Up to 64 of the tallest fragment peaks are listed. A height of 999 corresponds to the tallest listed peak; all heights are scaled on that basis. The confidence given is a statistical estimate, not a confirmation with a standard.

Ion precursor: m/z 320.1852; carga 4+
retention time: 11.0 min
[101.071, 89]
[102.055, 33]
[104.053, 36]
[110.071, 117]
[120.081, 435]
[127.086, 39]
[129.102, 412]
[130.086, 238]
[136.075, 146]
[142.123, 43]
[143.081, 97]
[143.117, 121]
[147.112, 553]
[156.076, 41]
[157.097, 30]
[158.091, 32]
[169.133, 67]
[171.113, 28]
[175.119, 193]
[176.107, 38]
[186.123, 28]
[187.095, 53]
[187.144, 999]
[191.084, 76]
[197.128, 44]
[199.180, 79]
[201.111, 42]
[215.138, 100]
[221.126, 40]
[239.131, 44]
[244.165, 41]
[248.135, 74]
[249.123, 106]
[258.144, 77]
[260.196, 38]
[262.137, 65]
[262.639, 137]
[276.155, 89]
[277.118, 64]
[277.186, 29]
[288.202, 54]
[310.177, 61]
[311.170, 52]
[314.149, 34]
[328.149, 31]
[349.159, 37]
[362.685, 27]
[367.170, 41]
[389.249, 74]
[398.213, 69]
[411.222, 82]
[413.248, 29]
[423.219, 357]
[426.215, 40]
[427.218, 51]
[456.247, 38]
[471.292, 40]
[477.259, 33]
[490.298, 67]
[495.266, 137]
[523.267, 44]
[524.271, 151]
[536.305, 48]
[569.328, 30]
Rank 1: TLKPETLPGGHK
How sure: 90%
Intensity explained: 44%; Bond coverage: 5 of 11; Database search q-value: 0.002; Observed mass: 1276.712 Da; Residues the ladder does not order: T1-L2, K3-E5, T6-L7, G9-H11
Peak annotations:
y1: 147.11
y4: 398.21
y5: 495.27
y5++: 248.14
b2: 215.14
b5: 569.33
y1-H2O: 129.10
y1-NH3: 130.09
b2-H2O: 197.13
a2: 187.14
int PET: 328.15
int PGGH: 349.16
int KPET: 456.25
imm(E): 102.06
imm(H): 110.07

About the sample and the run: Organism of origin: Arabidopsis thaliana. Proteolysis: trypsin. Measured on LTQ (HCD).